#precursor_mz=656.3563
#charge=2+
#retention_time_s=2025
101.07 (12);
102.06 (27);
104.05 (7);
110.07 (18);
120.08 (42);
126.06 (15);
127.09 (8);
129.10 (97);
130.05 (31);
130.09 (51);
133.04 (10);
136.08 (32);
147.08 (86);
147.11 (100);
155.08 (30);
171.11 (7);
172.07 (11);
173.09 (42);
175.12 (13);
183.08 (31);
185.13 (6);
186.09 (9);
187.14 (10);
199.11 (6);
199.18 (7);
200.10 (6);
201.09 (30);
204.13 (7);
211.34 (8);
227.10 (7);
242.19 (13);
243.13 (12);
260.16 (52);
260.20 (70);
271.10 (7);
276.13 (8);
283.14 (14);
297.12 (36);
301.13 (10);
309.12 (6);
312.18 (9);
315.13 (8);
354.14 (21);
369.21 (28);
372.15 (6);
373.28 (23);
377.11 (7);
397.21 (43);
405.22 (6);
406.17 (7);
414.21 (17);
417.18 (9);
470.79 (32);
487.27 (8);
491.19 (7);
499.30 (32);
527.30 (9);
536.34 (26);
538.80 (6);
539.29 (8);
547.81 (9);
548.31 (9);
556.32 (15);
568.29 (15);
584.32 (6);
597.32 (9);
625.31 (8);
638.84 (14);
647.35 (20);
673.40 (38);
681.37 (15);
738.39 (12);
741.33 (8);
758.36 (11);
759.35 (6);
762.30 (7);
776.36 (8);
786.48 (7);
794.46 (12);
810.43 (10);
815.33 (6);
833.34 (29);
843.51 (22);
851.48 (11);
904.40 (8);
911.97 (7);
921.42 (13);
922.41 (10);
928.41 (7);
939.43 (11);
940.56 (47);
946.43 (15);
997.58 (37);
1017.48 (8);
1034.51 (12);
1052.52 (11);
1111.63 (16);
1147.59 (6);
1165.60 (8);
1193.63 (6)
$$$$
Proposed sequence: EANGPGLHYILK
Estimated confidence: high, 99%
PTMs: none
Molecular formula: C60H94N16O17
Calculated mass: 1310.6983 Da
Mass error: -0.2 ppm
Matched intensity: 61%
Bonds covered: 10 of 11
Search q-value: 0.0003
Order not fixed by the main ion series: E1-A2
Annotation: 102.06 -> a(1)+ | 110.07 -> Imm-H | 127.09 -> int GP-CO | 129.10 -> y(1)-H2O+ | 130.09 -> y(1)-NH3+ | 136.08 -> Imm-Y | 147.11 -> y(1)+ | 155.08 -> int GP | 171.11 -> int GL | 172.07 -> int NG | 173.09 -> a(2)+ | 183.08 -> b(2)-H2O+ | 186.09 -> int AN | 201.09 -> b(2)+ | 242.19 -> y(2)-H2O+ | 260.20 -> y(2)+ | 297.12 -> b(3)-H2O+ | 301.13 -> int HY | 315.13 -> b(3)+ | 354.14 -> b(4)-H2O+ | 372.15 -> b(4)+ | 373.28 -> y(3)+ | 405.22 -> int PGLH | 414.21 -> int LHY | 470.79 -> y(8)++ | 499.30 -> y(9)++ | 527.30 -> int LHYI | 536.34 -> y(4)+ | 556.32 -> y(10)++ | 568.29 -> int PGLHY | 647.35 -> p-H2O++ | 673.40 -> y(5)+ | 681.37 -> int PGLHYI | 758.36 -> b(8)-H2O+ | 776.36 -> b(8)+ | 786.48 -> y(6)+ | 843.51 -> y(7)+ | 921.42 -> b(9)-H2O+ | 922.41 -> b(9)-NH3+ | 939.43 -> b(9)+ | 940.56 -> y(8)+ | 997.58 -> y(9)+ | 1034.51 -> b(10)-H2O+ | 1052.52 -> b(10)+ | 1111.63 -> y(10)+ | 1147.59 -> b(11)-H2O+ | 1165.60 -> b(11)+

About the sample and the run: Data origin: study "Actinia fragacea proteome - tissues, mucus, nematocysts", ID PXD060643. The sample was prepared from Actinia fragacea. Conditions of this sample: extract: SDT buffer protein extract, trypsin digest. Proteolytic enzyme: trypsin. The measurements used Q Exactive HF as the mass spectrometer and HCD for fragmentation.